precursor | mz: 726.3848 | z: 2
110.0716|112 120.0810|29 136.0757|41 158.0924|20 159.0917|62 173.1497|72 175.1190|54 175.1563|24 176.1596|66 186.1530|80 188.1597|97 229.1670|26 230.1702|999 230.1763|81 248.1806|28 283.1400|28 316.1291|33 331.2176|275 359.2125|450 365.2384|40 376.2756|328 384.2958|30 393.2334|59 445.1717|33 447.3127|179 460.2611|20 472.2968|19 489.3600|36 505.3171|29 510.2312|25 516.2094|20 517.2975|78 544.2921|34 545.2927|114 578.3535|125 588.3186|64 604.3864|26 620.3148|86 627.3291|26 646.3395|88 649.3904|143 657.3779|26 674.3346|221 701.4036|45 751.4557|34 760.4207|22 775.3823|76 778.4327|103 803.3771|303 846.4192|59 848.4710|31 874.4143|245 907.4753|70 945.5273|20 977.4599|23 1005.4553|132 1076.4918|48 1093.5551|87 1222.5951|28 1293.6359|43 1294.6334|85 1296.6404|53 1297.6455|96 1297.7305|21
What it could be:
1. [TMT6plex]-EWEEAMAK[TMT6plex] | very high, 99%
Mods: a TMT 6/10/11-plex tag on the N-terminus and a TMT 6/10/11-plex tag on K8
Molecular formula: C59[13C]8H104N12[15N]2O19S
Precursor mass error: +1.3 ppm
Explained intensity: 71%
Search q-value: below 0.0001
Source protein: LIM domain only protein 7 (LMO7, Q8WWI1)
Taxon: Homo sapiens
Measured neutral mass: 1450.755 Da
What each peak is: 159.0917 = immonium W | 230.1702 = whole tag | 316.1291 = internal-WE | 331.2176 = a1 | 359.2125 = b1 | 376.2756 = y1 | 445.1717 = internal-WEE | 447.3127 = y2 | 516.2094 = internal-WEEA | 517.2975 = a2 | 545.2927 = b2 | 578.3535 = y3 | 646.3395 = a3 | 649.3904 = y4 | 674.3346 = b3 | 760.4207 = y5-H2O | 775.3823 = a4 | 778.4327 = y5 | 803.3771 = b4 | 846.4192 = a5 | 874.4143 = b5 | 907.4753 = y6 | 977.4599 = a6 | 1005.4553 = b6 | 1076.4918 = b7 | 1093.5551 = y7

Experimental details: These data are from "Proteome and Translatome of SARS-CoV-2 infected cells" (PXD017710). The sample is from Homo sapiens. Conditions of this sample: run type: fraction series; material: cells; fraction: 3. Protease used: trypsin. Fragmentation was carried out by HCD, with Q Exactive HF as the instrument.